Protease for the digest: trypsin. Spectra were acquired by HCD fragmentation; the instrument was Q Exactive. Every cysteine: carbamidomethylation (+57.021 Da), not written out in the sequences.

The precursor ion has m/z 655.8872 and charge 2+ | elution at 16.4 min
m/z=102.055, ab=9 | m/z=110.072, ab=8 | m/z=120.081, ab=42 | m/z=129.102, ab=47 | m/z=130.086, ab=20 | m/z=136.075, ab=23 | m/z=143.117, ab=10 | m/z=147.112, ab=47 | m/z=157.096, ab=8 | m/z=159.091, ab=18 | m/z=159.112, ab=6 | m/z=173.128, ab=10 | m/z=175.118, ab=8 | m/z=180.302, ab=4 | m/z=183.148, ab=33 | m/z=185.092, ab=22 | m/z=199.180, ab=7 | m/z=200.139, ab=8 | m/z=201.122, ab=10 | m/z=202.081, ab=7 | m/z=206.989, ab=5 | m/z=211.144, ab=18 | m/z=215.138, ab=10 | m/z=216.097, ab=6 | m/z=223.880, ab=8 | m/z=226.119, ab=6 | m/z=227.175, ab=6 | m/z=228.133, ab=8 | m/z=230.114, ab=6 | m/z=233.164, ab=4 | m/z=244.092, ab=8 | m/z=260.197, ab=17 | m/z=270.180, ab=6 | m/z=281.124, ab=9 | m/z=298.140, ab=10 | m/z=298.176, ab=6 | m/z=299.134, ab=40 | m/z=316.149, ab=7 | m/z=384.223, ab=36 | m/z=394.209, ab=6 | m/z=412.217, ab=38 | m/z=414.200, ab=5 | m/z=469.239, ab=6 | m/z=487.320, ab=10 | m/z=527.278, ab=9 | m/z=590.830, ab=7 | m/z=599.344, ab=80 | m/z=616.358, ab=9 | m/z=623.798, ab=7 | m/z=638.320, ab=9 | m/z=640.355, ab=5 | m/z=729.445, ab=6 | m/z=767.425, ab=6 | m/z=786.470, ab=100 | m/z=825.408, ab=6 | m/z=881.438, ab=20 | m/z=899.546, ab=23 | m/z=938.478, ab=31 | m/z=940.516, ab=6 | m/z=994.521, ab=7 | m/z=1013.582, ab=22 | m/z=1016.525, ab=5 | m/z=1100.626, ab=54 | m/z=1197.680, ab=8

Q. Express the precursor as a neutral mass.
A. 1309.760 Da [(m/z − 1.00728) × 2].

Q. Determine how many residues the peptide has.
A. Number of residues: 12.

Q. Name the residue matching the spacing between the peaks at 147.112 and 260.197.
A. The interval measures 113.085 and matches leucine or isoleucine (L/I), residue mass 113.084.

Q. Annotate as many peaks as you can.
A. 147.112 [y1] | 260.197 [y2] | 487.320 [y4] | 616.358 [y5] | 729.445 [y6] | 786.470 [y7] | 899.546 [y8] | 1013.582 [y9] | 1100.626 [y10] | 1197.680 [y11] | 599.344 [y11 2+] | 211.144 [b2] | 298.176 [b3] | 412.217 [b4] | 938.478 [b9] | 129.102 [y1-H2O] | 130.086 [y1-NH3] | 590.830 [y11-NH3 2+] | 394.209 [b4-H2O] | 183.148 [a2] | 270.180 [a3] | 384.223 [a4] | 157.096 [internal PS-CO] | 185.092 [internal PS] | 199.180 [internal II-CO] | 200.139 [internal NI-CO] | 202.081 [internal SN] | 216.097 [internal EN-CO] | 227.175 [internal II] | 228.133 [internal NI] | 244.092 [internal EN] | 281.124 [internal PSN-H2O] | 299.134 [internal PSN] | 469.239 [internal PSNIG] | 102.055 [imm(E)]

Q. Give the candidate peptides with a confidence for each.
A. IPSNIGIENIIK
Estimated confidence: confident, 99%

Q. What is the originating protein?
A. DOCK family protein (zizA, Q86I66, Dictyostelium discoideum), residues 644 to 655.